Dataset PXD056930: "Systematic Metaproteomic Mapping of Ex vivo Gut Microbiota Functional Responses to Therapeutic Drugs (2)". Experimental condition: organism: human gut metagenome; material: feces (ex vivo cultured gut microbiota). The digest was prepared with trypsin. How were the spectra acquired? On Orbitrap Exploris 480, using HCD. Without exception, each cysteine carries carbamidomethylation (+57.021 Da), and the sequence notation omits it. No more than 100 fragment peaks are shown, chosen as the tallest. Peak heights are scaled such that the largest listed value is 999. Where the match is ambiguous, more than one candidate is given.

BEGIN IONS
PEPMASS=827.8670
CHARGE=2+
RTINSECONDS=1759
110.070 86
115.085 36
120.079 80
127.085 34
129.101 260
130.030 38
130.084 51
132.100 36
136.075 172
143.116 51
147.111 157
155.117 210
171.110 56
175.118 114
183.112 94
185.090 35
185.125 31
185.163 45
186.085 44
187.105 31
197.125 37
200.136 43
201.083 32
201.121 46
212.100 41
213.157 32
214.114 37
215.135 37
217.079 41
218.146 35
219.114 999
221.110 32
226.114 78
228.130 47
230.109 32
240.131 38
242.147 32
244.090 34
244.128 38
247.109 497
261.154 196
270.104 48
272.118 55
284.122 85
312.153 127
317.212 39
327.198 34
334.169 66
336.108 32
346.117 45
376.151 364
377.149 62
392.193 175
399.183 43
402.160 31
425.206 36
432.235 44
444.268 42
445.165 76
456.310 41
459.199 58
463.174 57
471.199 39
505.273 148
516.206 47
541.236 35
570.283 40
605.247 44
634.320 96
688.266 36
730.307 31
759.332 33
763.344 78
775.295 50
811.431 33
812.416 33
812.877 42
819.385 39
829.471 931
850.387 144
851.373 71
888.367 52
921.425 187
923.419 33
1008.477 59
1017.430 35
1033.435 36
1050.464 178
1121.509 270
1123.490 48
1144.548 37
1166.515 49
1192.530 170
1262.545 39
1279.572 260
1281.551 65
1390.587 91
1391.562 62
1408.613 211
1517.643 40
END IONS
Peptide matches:
1. M(ox)VESAAEASEELMNK (prob. 0.99)
Modified residues: oxidation on M1; Formula: C66H111N17O28S2; Monoisotopic mass: 1653.7226 Da; Bond coverage: 12 of 14; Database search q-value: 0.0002; Neutral mass: 1653.719 Da; Order not shown by the fragments: M1-V2, S9-E10
Labelled peaks: {"129.101": "y1-H2O+", "130.084": "y1-NH3+", "147.111": "y1+", "183.112": "b2-CH4SO+", "201.083": "int. AE", "212.100": "int. SAA-H2O", "217.079": "int. ES", "219.114": "a2+", "230.109": "int. SAA", "244.128": "y2-NH3+", "247.109": "b2+", "261.154": "y2+", "312.153": "b3-CH4SO+", "376.151": "b3+", "392.193": "y3+", "399.183": "b4-CH4SO+", "445.165": "b4-H2O+", "505.273": "y4+", "516.206": "b5-H2O+", "605.247": "b6+", "634.320": "y5+", "850.387": "y7+", "921.425": "y8+", "1033.435": "y9-NH3+", "1050.464": "y9+", "1121.509": "y10+", "1192.530": "y11+", "1262.545": "y12-NH3+", "1279.572": "y12+", "1390.587": "y13-H2O+", "1408.613": "y13+"}